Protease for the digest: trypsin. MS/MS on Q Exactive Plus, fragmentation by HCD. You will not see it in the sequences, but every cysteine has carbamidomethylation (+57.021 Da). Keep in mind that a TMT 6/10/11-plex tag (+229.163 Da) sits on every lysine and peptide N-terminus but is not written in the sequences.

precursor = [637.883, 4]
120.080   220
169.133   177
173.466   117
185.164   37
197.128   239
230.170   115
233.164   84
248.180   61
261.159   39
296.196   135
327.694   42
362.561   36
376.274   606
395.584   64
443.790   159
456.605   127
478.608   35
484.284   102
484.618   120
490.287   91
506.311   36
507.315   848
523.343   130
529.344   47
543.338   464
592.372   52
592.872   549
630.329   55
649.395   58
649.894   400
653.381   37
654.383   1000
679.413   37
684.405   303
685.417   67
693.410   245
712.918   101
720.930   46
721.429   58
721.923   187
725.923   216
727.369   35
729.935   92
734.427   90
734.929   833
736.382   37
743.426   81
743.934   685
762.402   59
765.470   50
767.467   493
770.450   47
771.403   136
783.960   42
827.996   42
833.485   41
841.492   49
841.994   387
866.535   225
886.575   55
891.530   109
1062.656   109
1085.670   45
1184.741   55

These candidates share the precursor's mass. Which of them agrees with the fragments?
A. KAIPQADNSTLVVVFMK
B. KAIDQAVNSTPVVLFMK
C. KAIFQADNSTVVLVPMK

Select B (KAIDQAVNSTPVVLFMK).

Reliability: firm, 99%
Peak labels:
F immonium: 120.080
int(PV-28): 169.133
int(PV): 197.128
whole tag: 230.170
int(LF-28): 233.164
int(LF): 261.159
int(PVV): 296.196
y3^2: 327.694
y1: 376.274
b4^2: 443.790
y2-17: 490.287
y2: 507.315
b6^2: 543.338
b7^2: 592.872
b8^2: 649.894
y3: 654.383
b9-18^2: 684.405
b9^2: 693.410
b10-18^2: 734.929
b10^2: 743.934
y4: 767.467
b12-17^2: 833.485
b12^2: 841.994
y5: 866.535
b4: 886.575
b13^2: 891.530
y7: 1062.656
b6: 1085.670
b7: 1184.741